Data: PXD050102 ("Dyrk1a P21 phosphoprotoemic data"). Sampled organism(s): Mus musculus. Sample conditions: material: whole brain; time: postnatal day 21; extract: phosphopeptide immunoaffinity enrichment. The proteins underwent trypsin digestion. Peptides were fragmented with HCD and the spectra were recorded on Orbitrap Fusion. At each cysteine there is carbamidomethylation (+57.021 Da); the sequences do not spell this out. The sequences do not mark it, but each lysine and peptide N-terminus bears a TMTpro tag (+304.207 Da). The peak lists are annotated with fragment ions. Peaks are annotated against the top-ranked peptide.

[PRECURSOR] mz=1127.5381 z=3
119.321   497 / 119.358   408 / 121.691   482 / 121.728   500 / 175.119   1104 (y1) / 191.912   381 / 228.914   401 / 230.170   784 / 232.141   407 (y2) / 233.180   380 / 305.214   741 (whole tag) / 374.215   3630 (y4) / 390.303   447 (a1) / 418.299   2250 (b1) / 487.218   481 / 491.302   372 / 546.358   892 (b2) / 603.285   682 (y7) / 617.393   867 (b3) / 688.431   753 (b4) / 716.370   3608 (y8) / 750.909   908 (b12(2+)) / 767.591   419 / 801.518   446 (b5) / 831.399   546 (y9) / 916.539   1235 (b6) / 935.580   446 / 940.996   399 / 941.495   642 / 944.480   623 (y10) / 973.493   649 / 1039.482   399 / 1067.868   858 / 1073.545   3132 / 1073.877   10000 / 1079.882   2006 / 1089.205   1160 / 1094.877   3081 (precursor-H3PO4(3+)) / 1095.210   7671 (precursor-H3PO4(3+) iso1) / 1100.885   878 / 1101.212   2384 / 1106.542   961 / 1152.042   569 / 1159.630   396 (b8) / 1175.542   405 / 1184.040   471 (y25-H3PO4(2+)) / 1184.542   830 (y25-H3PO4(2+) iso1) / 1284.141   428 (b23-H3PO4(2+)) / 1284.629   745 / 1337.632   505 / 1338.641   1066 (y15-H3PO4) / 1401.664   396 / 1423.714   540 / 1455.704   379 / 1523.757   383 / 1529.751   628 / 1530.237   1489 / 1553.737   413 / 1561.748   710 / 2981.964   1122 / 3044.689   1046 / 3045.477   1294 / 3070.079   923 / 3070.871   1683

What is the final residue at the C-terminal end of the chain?
The residue is arginine (R).

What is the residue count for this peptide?
31 residues long.

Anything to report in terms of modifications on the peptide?
Yes. On the peptide: oxidation on M15 and phosphorylation on S21.

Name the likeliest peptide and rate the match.
LQAALDNEAGGRPAM(+15.99)EPGNGS(+79.97)LDLGGDAAGR
Est. probability: 0.99

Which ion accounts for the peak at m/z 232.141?
That peak, m/z 232.141, is y2: the last 2 residues (GR), charge 1+.

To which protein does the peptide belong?
Heterogeneous nuclear ribonucleoprotein U (Hnrnpu, Q8VEK3), residues 38 to 68.

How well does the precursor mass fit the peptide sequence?
Error in ppm: +4.0 (calculated m/z 1127.5336).

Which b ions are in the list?
b1, b2, b3, b4, b5, b6, b8 and b12.